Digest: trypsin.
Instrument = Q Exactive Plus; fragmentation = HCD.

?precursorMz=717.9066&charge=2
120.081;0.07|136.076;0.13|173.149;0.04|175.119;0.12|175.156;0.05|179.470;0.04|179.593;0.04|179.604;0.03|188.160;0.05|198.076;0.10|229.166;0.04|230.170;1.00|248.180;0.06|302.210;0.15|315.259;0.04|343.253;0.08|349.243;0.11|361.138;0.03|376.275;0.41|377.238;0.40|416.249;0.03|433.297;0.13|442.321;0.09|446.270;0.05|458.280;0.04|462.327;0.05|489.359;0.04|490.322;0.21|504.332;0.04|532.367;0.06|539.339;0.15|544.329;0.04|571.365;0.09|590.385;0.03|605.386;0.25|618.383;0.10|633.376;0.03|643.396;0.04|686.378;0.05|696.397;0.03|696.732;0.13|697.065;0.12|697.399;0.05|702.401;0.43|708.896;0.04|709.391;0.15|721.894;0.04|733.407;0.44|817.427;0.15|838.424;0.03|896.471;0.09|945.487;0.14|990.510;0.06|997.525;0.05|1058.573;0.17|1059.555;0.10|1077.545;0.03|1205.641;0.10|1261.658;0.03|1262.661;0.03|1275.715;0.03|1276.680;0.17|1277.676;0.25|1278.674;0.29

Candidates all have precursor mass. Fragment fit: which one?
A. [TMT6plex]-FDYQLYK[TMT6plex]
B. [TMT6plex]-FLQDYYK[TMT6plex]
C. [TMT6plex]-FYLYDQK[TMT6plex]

Candidate B. b and y ions that find a matching peak: 6 for A, 11 for B and 5 for C.

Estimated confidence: confident, 99%
Explained peaks:
120.081  immonium F
136.076  immonium Y
230.170  tag ion
349.243  a1
376.275  y1
377.238  b1
462.327  a2
490.322  b2
539.339  y2
590.385  a3
618.383  b3
702.401  y3
708.896  prec-H2O²⁺
709.391  prec-NH3²⁺
733.407  b4
817.427  y4
896.471  b5
945.487  y5
1058.573  y6